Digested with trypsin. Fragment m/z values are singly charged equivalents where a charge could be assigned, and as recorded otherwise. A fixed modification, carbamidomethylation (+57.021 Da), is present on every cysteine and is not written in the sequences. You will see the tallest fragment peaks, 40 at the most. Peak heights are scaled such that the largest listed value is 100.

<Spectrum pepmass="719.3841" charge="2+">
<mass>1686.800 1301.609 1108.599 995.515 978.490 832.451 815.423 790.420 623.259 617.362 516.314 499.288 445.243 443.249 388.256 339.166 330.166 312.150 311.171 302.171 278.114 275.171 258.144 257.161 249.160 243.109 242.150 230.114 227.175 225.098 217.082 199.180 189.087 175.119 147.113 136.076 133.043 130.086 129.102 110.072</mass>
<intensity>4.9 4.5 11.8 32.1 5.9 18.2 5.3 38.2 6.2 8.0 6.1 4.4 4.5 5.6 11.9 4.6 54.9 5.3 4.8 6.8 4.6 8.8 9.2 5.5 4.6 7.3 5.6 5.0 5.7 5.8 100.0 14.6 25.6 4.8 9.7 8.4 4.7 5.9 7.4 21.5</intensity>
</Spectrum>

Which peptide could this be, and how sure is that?
SEIIYNTTQIQK, firm

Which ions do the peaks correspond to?
129.102 -> y1-H2O, 130.086 -> y1-NH3, 136.076 -> imm. Y, 147.113 -> y1, 189.087 -> a2, 199.180 -> int. II-CO, 217.082 -> b2, 227.175 -> int. II, 230.114 -> int. TQ, 242.150 -> int. QI, 257.161 -> y2-H2O, 258.144 -> y2-NH3, 275.171 -> y2, 278.114 -> int. YN, 302.171 -> a3, 330.166 -> b3, 388.256 -> y3, 443.249 -> b4, 499.288 -> y4-NH3, 516.314 -> y4, 617.362 -> y5, 815.423 -> y7-NH3, 832.451 -> y7, 978.490 -> y8-NH3, 995.515 -> y8, 1108.599 -> y9

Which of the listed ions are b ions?
b2, b3 and b4.

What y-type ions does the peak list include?
y1, y2, y3, y4, y5, y7, y8 and y9.

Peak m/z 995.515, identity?
m/z 995.515: y8, the last 8 residues (YNTTQIQK), charge 1+.